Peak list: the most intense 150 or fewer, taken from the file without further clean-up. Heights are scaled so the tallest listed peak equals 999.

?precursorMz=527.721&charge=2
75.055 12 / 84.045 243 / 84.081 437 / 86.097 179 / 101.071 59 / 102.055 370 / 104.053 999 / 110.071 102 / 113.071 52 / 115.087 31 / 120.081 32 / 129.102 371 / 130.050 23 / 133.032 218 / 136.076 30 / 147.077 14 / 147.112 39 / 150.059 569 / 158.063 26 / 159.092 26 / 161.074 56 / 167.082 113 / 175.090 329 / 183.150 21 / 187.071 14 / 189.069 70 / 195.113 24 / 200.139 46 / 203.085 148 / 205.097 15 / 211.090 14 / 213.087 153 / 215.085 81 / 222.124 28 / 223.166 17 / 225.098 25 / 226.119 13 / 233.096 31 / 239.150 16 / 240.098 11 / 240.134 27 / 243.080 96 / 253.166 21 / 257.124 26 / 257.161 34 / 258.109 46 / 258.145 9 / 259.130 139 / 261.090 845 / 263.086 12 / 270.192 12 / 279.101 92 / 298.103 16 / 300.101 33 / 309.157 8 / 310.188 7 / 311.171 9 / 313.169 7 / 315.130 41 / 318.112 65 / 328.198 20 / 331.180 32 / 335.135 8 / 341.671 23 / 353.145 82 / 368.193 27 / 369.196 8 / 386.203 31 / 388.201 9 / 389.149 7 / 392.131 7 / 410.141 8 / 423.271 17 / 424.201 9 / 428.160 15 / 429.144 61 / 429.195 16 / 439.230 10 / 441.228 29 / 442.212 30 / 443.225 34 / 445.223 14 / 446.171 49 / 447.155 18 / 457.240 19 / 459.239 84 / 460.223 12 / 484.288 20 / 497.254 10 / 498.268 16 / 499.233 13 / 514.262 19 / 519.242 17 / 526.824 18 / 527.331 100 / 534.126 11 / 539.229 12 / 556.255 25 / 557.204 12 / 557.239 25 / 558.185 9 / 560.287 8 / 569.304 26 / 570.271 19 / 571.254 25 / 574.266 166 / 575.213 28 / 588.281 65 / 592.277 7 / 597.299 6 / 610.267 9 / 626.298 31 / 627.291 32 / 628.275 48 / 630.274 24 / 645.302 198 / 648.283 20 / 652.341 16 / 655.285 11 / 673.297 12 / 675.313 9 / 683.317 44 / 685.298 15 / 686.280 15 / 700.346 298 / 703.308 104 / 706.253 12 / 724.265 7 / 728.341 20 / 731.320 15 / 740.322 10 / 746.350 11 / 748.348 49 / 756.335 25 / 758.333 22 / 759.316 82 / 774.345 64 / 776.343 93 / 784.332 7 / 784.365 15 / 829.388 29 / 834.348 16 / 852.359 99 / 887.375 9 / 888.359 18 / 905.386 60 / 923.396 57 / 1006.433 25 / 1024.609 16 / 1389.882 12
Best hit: MAKQEGMEM
Match confidence: 99%
Matched intensity: 61% | Bonds covered: 8 of 8 | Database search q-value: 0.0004 | Protein match: Hyaluronan mediated motility receptor (HMMR, O75330) | Position in protein: 185-193 | Taxon: Homo sapiens | Precursor neutral mass: 1053.427 Da
Peak identities:
mz,ion
150.059,y1
279.101,y2
410.141,y3
724.265,y6
852.359,y7
923.396,y8
203.085,b2
331.180,b3
459.239,b4
588.281,b5
645.302,b6
776.343,b7
905.386,b8
261.090,y2-H2O
392.131,y3-H2O
706.253,y6-H2O
834.348,y7-H2O
313.169,b3-H2O
441.228,b4-H2O
442.212,b4-NH3
570.271,b5-H2O
571.254,b5-NH3
627.291,b6-H2O
628.275,b6-NH3
758.333,b7-H2O
759.316,b7-NH3
887.375,b8-H2O
888.359,b8-NH3
175.090,a2
560.287,a5
748.348,a7
161.074,int. GM-CO
187.071,int. EG
189.069,int. GM
200.139,int. AK
240.098,int. QE-H2O
257.161,int. KQ
258.109,int. QE
300.101,int. EGM-H2O
315.130,int. QEG
318.112,int. EGM
328.198,int. AKQ
368.193,int. KQE-H2O
386.203,int. KQE
443.225,int. KQEG
446.171,int. QEGM
447.155,int. EGME
457.240,int. AKQE
84.045,immonium E-H2O
84.081,immonium K-NH3
101.071,immonium Q
102.055,immonium E
104.053,immonium M
369.196,int. KQE-H2O isotope

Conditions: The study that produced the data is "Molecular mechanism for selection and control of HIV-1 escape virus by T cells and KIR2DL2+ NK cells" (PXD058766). Species in the dataset: Homo sapiens and Human immunodeficiency virus 1. The sample: strain: CD4.221-C*12:02; material: B lymphoblastoid cells; treatment: HIV-1 NL4-3 PolV472A infection; genotype: virus Pol V472A mutant; time: 3 days post infection; extract: HLA class I peptides (W6/32 immunoprecipitation); fraction: even fraction pool. Protease: none. For these measurements the instrument was Q Exactive HF.